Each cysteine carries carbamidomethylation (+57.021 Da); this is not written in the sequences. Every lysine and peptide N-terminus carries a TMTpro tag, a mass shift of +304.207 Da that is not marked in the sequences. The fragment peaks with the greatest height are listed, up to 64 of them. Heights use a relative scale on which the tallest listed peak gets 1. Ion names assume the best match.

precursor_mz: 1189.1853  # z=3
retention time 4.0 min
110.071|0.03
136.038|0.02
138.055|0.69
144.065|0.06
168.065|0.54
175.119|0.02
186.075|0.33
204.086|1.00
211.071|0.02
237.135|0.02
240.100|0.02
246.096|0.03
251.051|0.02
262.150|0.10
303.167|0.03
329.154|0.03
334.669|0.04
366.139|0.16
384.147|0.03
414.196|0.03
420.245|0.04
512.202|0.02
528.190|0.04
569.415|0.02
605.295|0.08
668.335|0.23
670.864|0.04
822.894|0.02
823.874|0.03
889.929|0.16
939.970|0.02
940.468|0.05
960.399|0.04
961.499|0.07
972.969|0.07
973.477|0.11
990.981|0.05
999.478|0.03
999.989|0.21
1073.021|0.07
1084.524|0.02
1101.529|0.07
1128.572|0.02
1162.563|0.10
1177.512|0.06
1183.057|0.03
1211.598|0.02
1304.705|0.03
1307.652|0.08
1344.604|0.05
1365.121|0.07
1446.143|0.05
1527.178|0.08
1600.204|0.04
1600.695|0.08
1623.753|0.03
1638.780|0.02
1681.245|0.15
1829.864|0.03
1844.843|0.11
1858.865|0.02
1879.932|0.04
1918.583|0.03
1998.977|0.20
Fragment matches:
175.119 → y1
262.150 → y2
668.335 → y6
334.669 → y6++
973.477 → y9
1101.529 → y10
1344.604 → y12
1128.572 → b7
1084.524 → y10-NH3
138.055 → HexNAc fragment oxonium
144.065 → HexNAc fragment oxonium
168.065 → HexNAc-2H2O oxonium
186.075 → HexNAc-H2O oxonium
204.086 → HexNAc oxonium
366.139 → HexHexNAc oxonium
512.202 → HexHexNAcFuc oxonium
528.190 → Hex2HexNAc oxonium
999.989 → Y1++
1073.021 → Y1+Fuc++
1998.977 → Y1
Call: FEN[+1768.6395]QTGFPPPDSR as its M+1 isotope
Confidence: very likely
PTMs: an N-glycan of composition HexNAc4Hex5Fuc1 on N3
Molecular formula: C142[13C]7H231N23[15N]2O74
Theoretical neutral mass: 3563.5257 Da
Matched intensity: 65%
Bond coverage: 6 of 12
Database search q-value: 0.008
Taxon: Homo sapiens
Measured neutral mass: 3564.534 Da (M+1 peak)
Order not shown by the fragments: E2-N3, T5-F7, P8-D11

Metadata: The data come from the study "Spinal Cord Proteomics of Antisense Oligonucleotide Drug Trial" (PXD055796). Sample origin: Homo sapiens. Recorded for this sample: run type: fraction series; material: spinal cord tissue; extract: high-pH reversed-phase peptide fraction; fraction: 56. The protein sample was treated with trypsin for digestion. Measured on Orbitrap Astral (HCD).